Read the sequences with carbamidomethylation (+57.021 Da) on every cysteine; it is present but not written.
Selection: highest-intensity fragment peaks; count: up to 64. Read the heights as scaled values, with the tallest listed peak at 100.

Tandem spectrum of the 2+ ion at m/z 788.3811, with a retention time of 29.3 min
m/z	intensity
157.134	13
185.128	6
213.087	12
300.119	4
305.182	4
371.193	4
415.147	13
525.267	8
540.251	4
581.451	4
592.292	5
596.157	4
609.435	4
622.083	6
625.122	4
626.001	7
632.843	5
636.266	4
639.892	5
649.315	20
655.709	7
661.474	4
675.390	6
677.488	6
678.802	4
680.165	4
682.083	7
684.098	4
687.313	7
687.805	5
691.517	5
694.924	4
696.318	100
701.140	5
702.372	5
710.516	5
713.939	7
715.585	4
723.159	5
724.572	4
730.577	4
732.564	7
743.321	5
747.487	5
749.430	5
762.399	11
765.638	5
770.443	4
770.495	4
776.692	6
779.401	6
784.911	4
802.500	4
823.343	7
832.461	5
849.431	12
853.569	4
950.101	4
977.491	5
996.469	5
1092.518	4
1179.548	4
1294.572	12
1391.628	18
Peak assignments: {"305.182": "y3", "592.292": "y6", "649.315": "y7", "762.399": "y8", "849.431": "y9", "977.491": "y10", "1092.518": "y11", "1179.548": "y12", "1294.572": "y13", "1391.628": "y14", "696.318": "y14 2+", "185.128": "b2", "687.313": "y14-H2O 2+", "687.805": "y14-NH3 2+", "157.134": "a2", "213.087": "internal PD", "300.119": "internal PDS", "415.147": "internal PDSD"}
Peptide call: ALPDSDQSLGTADASK, 0.99
Molecular formula: C64H106N18O28; Calculated monoisotopic mass: 1574.7424 Da; Bond coverage: 10 of 15; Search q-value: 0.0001; Taxon: Toxoplasma gondii

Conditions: In terms of species, the sample is from Toxoplasma gondii ME49. Recorded for this sample: extract: streptavidin enrichment of biotinylated proteins, in-gel tryptic digest. Proteolytic enzyme: trypsin.